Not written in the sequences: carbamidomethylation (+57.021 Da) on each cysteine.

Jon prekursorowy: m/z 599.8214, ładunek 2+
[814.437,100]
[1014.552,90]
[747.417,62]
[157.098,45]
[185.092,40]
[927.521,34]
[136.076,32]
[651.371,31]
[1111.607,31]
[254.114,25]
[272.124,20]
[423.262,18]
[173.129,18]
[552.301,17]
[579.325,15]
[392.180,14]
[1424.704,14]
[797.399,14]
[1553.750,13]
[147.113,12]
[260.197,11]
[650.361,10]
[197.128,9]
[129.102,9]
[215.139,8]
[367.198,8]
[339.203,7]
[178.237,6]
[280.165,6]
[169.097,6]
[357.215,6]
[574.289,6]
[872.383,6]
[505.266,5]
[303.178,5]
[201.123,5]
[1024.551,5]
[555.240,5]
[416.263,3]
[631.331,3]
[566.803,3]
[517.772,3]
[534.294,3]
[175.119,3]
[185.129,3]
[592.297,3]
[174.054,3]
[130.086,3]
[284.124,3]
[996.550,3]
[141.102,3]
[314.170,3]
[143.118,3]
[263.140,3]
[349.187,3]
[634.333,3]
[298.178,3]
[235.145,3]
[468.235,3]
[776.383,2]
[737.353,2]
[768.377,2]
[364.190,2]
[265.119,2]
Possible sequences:
* SPSIYVEYLK, probability 99%
Formula: C57H87N11O17; Calculated mass: 1197.6281 Da; Intensity explained: 70%; Bonds covered: 9 of 9; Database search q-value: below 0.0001; Species: Trichoplusia ni; Stretches of unproven order: none
Fragment assignments: y1+ at 147.113, y2+ at 260.197, y3+ at 423.262, y4+ at 552.301, y5+ at 651.371, y6+ at 814.437, y7+ at 927.521, y8+ at 1014.552, y9+ at 1111.607, b2+ at 185.092, b3+ at 272.124, b7+ at 776.383, y1-H2O+ at 129.102, y1-NH3+ at 130.086, y4-H2O+ at 534.294, y8-H2O+ at 996.550, b3-H2O+ at 254.114, b4-H2O+ at 367.198, a2+ at 157.098, internal SI-CO at 173.129, internal SI at 201.123, internal YV-CO at 235.145, internal YV at 263.140, internal PSI-H2O at 280.165, internal PSI at 298.178, internal YVE at 392.180, internal IYVE at 505.266, Y immonium at 136.076

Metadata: Organisms in this study: Spodoptera frugiperda and Trichoplusia ni. Sample details: strain: High Five; material: cells; extract: tryptic peptides, high pH reversed-phase prefractionated; method: MaxQuant Andromeda peak list, HCD FTMS. Proteins were subjected to digestion with trypsin. Processing: isotope clusters collapsed and converted to charge 1; other peaks left as measured.